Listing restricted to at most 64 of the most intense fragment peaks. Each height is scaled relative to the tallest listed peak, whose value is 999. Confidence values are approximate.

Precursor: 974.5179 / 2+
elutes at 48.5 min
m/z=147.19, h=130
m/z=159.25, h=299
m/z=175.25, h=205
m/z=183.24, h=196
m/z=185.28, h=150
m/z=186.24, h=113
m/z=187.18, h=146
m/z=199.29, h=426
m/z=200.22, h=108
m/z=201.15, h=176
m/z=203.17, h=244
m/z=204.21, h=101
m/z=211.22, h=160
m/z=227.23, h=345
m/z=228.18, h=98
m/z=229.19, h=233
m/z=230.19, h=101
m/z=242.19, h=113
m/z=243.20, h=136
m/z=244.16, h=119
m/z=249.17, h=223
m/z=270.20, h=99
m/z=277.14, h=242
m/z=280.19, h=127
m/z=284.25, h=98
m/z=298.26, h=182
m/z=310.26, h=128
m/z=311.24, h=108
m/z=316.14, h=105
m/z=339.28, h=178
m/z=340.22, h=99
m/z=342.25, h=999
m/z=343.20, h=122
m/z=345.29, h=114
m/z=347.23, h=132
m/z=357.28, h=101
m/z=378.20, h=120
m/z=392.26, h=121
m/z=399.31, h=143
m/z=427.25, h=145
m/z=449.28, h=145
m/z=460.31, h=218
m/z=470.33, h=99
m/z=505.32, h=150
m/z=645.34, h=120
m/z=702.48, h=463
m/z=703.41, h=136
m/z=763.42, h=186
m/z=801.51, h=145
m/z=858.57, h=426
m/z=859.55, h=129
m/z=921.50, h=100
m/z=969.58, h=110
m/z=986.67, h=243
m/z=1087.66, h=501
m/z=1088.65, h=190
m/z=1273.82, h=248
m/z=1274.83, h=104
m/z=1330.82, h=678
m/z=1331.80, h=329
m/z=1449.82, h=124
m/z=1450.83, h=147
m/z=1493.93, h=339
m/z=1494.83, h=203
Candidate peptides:
1. LLDLYGWTQGVGGQITAR: almost certain
Modified residues: none
Elemental formula: C88H138N24O26
Calculated mass: 1947.0214 Da
Cleavages seen: 14 of 17
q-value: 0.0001
Observed mass: 1947.021 Da
Fragment matches:
  159.25 immonium W
  175.25 y1
  199.29 a2
  227.23 b2
  229.19 y2-17
  342.25 b3
  347.23 y3
  460.31 y4
  645.34 y6
  702.48 y7
  703.41 y7 iso1
  801.51 y8
  858.57 y9
  859.55 y9 iso1
  969.58 y10-17
  986.67 y10
  1087.66 y11
  1088.65 y11 iso1
  1273.82 y12
  1274.83 y12 iso1
  1330.82 y13
  1331.80 y13 iso1
  1493.93 y14
  1494.83 y14 iso1

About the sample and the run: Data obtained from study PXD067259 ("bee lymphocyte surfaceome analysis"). The origin of the sample is Apis mellifera. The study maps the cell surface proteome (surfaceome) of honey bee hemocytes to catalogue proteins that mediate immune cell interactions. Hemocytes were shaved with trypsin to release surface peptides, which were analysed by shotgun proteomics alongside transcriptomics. The sample: material: hemocytes; extract: cell-surface tryptic shaving peptides. Protein cleavage by trypsin. For these measurements the instrument was Orbitrap Exploris 240 and fragmentation was done by HCD. Fragments were measured at unit resolution, so match them within 0.5 m/z.